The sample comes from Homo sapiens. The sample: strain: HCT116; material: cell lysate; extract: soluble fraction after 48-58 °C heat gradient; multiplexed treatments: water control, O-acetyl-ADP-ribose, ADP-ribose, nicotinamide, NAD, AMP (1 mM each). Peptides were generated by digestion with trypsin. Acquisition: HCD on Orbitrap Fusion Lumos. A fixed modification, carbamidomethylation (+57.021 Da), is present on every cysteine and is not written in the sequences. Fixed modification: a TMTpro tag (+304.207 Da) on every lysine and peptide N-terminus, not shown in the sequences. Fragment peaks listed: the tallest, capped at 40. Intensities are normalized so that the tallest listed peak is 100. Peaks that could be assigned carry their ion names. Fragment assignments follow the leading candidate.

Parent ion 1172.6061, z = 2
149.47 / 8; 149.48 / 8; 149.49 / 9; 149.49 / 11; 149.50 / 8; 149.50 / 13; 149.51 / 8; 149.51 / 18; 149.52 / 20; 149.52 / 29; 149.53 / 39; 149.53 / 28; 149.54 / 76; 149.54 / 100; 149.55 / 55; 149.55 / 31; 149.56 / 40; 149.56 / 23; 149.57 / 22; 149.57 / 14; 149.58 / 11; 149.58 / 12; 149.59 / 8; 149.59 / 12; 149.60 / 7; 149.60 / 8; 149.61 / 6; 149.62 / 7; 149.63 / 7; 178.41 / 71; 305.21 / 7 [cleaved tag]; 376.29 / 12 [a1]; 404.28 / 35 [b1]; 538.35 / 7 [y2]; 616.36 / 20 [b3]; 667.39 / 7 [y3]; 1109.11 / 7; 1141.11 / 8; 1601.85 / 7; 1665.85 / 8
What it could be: {"VPDPQM[+15.9949]SM[+15.9949]ENLVESK": "probable, 90%"}
Chemical formula: C87[13C]14H168N20[15N]4O34S2 | Theoretical neutral mass: 2343.1947 Da | Bonds covered: 4 of 14 | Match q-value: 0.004 | From protein: Phosphatidylinositol 3-kinase catalytic subunit type 3 (PIK3C3, Q8NEB9) | Protein positions: 255-269 | Observed mass: 2343.198 Da | Stretches of unproven order: P2-D3, P4-V12, S14-K15